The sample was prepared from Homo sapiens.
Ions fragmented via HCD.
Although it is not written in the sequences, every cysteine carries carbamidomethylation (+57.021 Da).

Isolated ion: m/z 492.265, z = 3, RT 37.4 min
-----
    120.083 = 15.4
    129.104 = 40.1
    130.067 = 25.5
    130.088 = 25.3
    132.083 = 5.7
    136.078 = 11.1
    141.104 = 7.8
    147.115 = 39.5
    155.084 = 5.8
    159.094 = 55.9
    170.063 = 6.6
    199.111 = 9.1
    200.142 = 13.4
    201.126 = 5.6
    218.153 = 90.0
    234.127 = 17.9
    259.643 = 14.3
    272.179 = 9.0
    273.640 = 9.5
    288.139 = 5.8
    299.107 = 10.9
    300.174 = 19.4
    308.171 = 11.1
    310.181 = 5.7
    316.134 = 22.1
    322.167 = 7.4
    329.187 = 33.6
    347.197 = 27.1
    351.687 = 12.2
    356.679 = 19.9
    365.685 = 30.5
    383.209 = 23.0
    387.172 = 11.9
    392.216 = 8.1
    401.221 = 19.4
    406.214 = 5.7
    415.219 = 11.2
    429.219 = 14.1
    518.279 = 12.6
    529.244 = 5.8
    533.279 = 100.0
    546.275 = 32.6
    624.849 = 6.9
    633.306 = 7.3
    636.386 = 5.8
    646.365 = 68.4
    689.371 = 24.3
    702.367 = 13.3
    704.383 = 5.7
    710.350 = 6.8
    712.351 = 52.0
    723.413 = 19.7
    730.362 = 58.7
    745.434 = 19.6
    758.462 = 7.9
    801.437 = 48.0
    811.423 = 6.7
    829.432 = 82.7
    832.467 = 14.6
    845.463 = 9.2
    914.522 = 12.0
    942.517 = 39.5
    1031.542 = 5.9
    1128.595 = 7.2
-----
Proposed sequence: PERYPSVIWEAK 0.99
Chemical formula: C69H103N17O19
Intensity explained: 83%
Organism: Homo sapiens
Order not shown by the fragments: none
Peak annotations: 147.115 is y(1) | 218.153 is y(2) | 347.197 is y(3) | 533.279 is y(4) | 646.365 is y(5) | 745.434 is y(6) | 832.467 is y(7) | 624.849 is y(10)++ | 689.371 is y(11)++ | 383.209 is b(3) | 546.275 is b(4) | 273.640 is b(4)++ | 322.167 is b(5)++ | 730.362 is b(6) | 365.685 is b(6)++ | 829.432 is b(7) | 415.219 is b(7)++ | 942.517 is b(8) | 1128.595 is b(9) | 129.104 is y(1)-H2O | 130.088 is y(1)-NH3 | 200.142 is y(2)-H2O | 201.126 is y(2)-NH3 | 329.187 is y(3)-H2O | 529.244 is b(4)-NH3 | 712.351 is b(6)-H2O | 356.679 is b(6)-H2O++ | 811.423 is b(7)-H2O | 406.214 is b(7)-H2O++ | 199.111 is a(2) | 518.279 is a(4) | 702.367 is a(6) | 801.437 is a(7) | 914.522 is a(8) | 272.179 is int IW-CO | 288.139 is int WE-CO | 300.174 is int IW | 316.134 is int WE | 387.172 is int WEA | 429.219 is int IWE | 136.078 is immonium Y | 159.094 is immonium W